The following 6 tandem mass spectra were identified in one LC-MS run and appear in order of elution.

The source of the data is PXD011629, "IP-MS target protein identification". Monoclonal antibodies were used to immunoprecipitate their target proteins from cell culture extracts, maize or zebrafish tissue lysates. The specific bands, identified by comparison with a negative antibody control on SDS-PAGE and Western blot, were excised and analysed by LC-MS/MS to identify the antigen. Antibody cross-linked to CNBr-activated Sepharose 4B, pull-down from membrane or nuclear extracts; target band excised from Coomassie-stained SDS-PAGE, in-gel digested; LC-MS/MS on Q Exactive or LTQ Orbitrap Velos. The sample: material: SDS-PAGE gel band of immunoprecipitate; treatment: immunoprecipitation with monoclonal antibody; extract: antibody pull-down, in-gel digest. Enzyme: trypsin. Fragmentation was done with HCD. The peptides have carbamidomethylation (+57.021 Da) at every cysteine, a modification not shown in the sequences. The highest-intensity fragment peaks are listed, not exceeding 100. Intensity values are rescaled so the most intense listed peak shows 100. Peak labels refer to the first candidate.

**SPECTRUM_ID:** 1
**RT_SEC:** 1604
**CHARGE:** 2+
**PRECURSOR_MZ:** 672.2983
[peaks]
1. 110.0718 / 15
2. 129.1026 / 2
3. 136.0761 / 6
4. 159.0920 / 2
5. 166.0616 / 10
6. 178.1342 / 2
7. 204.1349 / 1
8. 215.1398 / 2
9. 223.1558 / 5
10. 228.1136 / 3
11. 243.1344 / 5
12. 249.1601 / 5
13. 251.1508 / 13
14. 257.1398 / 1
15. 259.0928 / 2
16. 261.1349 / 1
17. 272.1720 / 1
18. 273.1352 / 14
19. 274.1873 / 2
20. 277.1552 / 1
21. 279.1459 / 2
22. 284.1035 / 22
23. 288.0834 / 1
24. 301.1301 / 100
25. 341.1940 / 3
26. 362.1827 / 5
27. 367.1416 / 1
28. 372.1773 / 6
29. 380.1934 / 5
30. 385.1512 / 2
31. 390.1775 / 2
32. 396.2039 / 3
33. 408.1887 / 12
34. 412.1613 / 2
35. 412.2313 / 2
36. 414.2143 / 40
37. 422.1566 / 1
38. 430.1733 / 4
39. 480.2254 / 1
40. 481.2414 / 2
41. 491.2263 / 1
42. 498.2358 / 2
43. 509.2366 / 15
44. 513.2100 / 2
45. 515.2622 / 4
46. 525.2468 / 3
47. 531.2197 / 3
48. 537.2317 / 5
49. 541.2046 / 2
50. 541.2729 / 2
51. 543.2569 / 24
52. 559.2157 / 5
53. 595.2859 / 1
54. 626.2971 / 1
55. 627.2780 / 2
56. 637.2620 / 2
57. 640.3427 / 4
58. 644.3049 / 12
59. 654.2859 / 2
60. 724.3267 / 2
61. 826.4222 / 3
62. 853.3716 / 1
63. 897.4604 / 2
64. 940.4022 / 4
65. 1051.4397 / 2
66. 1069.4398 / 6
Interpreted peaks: y4 = 509.24 | b3 = 414.21 | b4 = 543.26 | b8 = 1069.44 | y1-H2O = 129.10 | y4-H2O = 491.23 | b3-H2O = 396.20 | b4-H2O = 525.25 | int. EEY = 422.16 | imm(Y) = 136.08
Peptide call: QREEYESM[Oxidation]QK [high, 90%]

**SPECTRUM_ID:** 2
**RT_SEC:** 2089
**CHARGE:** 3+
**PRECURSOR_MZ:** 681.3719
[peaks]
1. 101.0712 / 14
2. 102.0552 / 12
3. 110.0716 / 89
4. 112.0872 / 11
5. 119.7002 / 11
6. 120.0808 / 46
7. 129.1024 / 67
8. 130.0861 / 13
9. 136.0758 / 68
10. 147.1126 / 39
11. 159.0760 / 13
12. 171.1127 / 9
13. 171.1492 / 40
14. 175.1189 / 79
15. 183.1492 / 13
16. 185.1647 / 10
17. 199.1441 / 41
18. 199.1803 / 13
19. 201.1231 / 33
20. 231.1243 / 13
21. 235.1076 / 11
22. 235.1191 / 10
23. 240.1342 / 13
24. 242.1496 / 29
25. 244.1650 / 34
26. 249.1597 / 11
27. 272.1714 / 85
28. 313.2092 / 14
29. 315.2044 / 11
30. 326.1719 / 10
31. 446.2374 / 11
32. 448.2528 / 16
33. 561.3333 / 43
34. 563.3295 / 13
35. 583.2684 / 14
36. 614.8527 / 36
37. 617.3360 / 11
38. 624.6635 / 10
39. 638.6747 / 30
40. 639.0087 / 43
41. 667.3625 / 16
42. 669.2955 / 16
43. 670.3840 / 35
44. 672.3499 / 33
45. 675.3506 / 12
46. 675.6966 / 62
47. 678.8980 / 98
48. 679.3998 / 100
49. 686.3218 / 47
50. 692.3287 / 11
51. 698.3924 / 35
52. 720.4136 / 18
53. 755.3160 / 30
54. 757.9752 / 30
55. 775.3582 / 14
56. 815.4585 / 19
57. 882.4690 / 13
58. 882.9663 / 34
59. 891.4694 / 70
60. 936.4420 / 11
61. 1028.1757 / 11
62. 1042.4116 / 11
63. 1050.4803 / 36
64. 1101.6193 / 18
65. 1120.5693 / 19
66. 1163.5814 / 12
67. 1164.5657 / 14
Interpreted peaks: y1 = 147.11 | y2 = 244.17 | y9 = 1101.62 | y11^2 = 678.90 | b2 = 313.21 | b5 = 686.32 | y1-H2O = 129.10 | y1-NH3 = 130.09 | y11-NH3^2 = 670.38 | b5-NH3 = 669.30 | parent-NH3^3 = 675.70 | imm(E) = 102.06 | imm(R-NH3) = 112.09 | imm(F) = 120.08 | y11^2+i = 679.40
Peptide call: RREEDVRPIFWASRPK [high, 90%]
From protein: Methylenetetrahydrofolate reductase (NADPH) (MTHFR, P42898); Protein positions: 357-372

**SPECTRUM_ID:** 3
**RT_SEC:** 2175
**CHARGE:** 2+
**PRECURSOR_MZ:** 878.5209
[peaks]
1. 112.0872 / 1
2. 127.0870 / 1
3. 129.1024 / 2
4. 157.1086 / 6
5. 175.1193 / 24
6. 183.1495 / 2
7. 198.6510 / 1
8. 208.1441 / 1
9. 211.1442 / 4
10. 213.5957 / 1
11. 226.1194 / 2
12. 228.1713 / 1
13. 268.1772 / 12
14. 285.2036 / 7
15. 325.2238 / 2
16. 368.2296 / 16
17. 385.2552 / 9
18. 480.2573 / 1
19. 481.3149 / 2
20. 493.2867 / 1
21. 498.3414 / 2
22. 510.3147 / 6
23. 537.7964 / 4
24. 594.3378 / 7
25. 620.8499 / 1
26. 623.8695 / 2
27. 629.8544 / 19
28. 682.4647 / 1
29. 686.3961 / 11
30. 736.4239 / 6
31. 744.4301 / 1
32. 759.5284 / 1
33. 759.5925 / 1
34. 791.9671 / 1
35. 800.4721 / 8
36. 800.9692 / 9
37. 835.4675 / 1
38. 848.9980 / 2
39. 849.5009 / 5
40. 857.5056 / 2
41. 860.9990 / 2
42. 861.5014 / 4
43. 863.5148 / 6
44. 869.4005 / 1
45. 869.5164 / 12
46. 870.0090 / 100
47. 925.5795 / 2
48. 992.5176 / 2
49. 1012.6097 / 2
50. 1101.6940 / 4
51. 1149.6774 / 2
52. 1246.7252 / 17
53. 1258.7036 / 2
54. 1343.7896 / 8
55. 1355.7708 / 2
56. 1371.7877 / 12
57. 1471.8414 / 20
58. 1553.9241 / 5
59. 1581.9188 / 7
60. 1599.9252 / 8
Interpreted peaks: y1 = 175.12 | y3 = 385.26 | y4 = 498.34 | y6 = 682.46 | y9 = 925.58 | y10 = 1012.61 | y11 = 1149.68 | y12 = 1246.73 | y12^2 = 623.87 | y14 = 1471.84 | y14^2 = 736.42 | y15 = 1599.93 | y15^2 = 800.47 | b2 = 285.20 | b4 = 510.31 | b6 = 744.43 | b10^2 = 537.80 | b11^2 = 594.34 | b12 = 1258.70 | b12^2 = 629.85 | b13 = 1371.79 | b13^2 = 686.40 | b15 = 1581.92 | y1-H2O = 157.11 | y3-NH3 = 368.23 | y4-NH3 = 481.31 | y15-NH3^2 = 791.97 | b2-NH3 = 268.18 | b4-NH3 = 493.29 | b12-H2O^2 = 620.85 | a13 = 1343.79 | a15 = 1553.92 | parent-H2O^2 = 869.52 | parent-NH3^2 = 870.01 | int. LP-CO = 183.15 | int. LP = 211.14 | int. PQ = 226.12 | imm(R-NH3) = 112.09 | y15^2+i = 800.97
Peptide call: RKPQPHSGSVLALPLR [very high, 99%]
From protein: Ribosomal oxygenase 1 (RIOX1, Q9H6W3); Protein positions: 20-35

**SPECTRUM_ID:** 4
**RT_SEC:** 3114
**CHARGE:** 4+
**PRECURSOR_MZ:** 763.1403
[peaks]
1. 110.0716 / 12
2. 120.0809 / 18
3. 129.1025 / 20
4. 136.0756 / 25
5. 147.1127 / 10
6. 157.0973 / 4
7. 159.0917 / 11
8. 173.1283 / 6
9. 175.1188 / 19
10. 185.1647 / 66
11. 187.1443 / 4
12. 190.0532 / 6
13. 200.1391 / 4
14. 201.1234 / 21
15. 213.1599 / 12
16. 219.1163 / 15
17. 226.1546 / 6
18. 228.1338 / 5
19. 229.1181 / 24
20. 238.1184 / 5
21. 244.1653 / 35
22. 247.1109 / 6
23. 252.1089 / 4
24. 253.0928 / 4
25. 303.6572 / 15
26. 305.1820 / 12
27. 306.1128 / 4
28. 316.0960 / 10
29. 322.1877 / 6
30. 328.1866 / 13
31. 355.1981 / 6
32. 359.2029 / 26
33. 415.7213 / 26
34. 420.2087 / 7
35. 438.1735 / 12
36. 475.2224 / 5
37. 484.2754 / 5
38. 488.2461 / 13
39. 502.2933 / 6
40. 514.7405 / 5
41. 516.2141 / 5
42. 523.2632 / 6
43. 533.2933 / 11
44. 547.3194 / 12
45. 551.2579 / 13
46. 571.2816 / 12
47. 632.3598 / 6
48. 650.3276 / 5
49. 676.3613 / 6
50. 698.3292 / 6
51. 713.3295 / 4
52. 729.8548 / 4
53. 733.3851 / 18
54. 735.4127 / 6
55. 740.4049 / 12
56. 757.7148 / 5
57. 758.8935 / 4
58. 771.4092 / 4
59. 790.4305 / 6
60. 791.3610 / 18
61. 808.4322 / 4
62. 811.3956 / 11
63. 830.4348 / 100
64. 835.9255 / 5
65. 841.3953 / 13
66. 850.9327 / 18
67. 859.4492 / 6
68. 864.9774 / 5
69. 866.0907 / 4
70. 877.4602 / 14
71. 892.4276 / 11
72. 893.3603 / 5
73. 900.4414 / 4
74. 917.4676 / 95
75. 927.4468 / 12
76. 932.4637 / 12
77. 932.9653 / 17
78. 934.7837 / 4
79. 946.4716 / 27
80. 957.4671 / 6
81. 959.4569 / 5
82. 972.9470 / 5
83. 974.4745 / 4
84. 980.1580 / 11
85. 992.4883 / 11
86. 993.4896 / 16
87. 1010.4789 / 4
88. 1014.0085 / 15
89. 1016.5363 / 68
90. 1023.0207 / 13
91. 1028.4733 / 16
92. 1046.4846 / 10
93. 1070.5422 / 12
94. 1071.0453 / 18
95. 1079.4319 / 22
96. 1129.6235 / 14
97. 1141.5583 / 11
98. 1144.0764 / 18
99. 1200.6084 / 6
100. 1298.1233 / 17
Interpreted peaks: y1 = 147.11 | y2 = 244.17 | y14^2 = 850.93 | y15^2 = 932.46 | y16^2 = 1014.01 | y17^2 = 1070.54 | y18^2 = 1144.08 | y19^2 = 1200.61 | y23^3 = 927.45 | y24^3 = 946.47 | b2 = 213.16 | b7 = 650.33 | y1-H2O = 129.10 | y2-H2O = 226.15 | y3-H2O = 355.20 | a2 = 185.16 | parent-NH3^4 = 758.89 | int. GGH = 252.11 | imm(H) = 110.07 | imm(F) = 120.08 | imm(Y) = 136.08 | y15^2+i = 932.97 | y17^2+i = 1071.05
Peptide call: LVGEGGHLFLYYTVENSRVYHLEEPK [high, 90%]
From protein: Ribosomal oxygenase 1 (RIOX1, Q9H6W3); Protein positions: 558-583

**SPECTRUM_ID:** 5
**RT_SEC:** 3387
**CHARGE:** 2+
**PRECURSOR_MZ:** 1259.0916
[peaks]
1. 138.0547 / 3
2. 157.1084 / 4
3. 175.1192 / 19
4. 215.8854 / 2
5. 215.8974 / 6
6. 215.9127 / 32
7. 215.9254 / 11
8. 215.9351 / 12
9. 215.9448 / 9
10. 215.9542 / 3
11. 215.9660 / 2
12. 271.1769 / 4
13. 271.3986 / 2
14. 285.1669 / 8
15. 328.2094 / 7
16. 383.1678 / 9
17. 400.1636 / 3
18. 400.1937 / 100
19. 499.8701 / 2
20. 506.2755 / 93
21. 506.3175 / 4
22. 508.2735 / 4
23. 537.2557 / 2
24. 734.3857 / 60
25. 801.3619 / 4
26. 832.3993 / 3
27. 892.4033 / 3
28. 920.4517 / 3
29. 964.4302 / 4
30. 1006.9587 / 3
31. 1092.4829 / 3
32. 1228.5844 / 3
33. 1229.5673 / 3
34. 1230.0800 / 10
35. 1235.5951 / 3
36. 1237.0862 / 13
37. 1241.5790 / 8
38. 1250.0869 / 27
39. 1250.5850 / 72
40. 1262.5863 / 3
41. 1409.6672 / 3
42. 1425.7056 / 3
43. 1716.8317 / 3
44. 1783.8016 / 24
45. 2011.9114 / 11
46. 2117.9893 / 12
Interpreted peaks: y1 = 175.12 | y4 = 506.28 | y6 = 734.39 | y8 = 920.45 | y13 = 1425.71 | y15 = 1716.83 | y18 = 2117.99 | b2 = 285.17 | b3 = 400.19 | b4 = 537.26 | b6 = 801.36 | b7 = 964.43 | b8 = 1092.48 | b10 = 1262.59 | b11 = 1409.67 | b15 = 1783.80 | b15^2 = 892.40 | b17 = 2011.91 | y1-H2O = 157.11 | y2-NH3 = 271.18 | b3-NH3 = 383.17 | parent-H2O^2 = 1250.09 | parent-NH3^2 = 1250.59
Peptide call: RQDHTYYQGLFSTADLDSMLR [very high, 99%]
From protein: Ribosomal oxygenase 1 (RIOX1, Q9H6W3); Protein positions: 232-252

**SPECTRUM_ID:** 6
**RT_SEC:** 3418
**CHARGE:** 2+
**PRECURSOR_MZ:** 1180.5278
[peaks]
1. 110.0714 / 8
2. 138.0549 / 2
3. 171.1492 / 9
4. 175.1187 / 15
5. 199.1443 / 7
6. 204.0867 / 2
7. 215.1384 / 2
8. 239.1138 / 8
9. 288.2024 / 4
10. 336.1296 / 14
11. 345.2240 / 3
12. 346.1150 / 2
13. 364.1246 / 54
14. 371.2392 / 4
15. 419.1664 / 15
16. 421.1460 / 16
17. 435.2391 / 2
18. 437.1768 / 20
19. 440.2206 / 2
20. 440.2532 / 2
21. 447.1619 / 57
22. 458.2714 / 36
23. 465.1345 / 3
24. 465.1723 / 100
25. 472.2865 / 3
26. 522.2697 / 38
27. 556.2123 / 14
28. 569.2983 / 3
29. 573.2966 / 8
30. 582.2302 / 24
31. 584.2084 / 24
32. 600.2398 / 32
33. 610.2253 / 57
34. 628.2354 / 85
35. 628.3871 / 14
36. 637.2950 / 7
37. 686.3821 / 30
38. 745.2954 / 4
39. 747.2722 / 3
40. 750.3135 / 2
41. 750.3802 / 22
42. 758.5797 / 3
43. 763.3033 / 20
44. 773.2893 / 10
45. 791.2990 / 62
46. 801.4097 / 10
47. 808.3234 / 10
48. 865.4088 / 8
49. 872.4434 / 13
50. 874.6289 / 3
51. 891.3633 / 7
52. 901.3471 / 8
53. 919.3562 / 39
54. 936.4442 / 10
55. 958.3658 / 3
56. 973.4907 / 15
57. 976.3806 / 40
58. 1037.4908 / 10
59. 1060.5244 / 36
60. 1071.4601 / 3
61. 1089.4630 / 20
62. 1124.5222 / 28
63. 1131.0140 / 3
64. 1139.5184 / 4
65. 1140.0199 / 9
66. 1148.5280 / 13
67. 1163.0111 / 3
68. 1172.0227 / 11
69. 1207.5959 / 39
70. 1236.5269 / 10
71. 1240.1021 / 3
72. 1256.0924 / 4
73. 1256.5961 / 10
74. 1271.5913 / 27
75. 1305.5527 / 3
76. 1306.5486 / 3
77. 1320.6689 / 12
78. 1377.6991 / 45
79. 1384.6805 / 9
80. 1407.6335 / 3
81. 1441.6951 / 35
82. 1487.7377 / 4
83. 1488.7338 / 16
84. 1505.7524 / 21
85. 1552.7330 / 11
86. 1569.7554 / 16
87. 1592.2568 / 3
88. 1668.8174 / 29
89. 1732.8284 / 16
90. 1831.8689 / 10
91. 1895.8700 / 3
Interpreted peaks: y1 = 175.12 | y2 = 288.20 | y3 = 435.24 | y4 = 522.27 | y5 = 637.30 | y6 = 750.38 | y7 = 865.41 | y8 = 936.44 | y9 = 1037.49 | y10 = 1124.52 | y11 = 1271.59 | y12 = 1384.68 | y13 = 1441.70 | y14 = 1569.76 | y15 = 1732.83 | y16 = 1895.87 | b3 = 364.12 | b4 = 465.17 | b5 = 628.24 | b6 = 791.30 | b7 = 919.36 | b8 = 976.38 | b9 = 1089.46 | b10 = 1236.53 | y3-CH4SO = 371.24 | y4-CH4SO = 458.27 | y5-CH4SO = 573.30 | y6-CH4SO = 686.38 | y7-CH4SO = 801.41 | y8-CH4SO = 872.44 | y9-CH4SO = 973.49 | y10-CH4SO = 1060.52 | y11-CH4SO = 1207.60 | y12-CH4SO = 1320.67 | y13-CH4SO = 1377.70 | y14-CH4SO = 1505.75 | y14-NH3 = 1552.73 | y15-CH4SO = 1668.82 | b3-H2O = 346.12 | b4-H2O = 447.16 | b5-H2O = 610.23 | b6-H2O = 773.29 | b7-H2O = 901.35 | b8-H2O = 958.37 | b9-H2O = 1071.46 | b11-H2O = 1305.55 | a3 = 336.13 | a4 = 437.18 | a5 = 600.24 | a6 = 763.30 | a7 = 891.36 | parent-CH4SO^2 = 1148.53 | parent-NH3^2 = 1172.02 | int. HT = 239.11 | imm(H) = 110.07 | b11-H2O+i = 1306.55
Peptide call: [Gln->pyro-Glu]-QDHTYYQGLFSTADLDSM[Oxidation]LR [very high, 99%]
From protein: Ribosomal oxygenase 1 (RIOX1, Q9H6W3); Protein positions: 233-252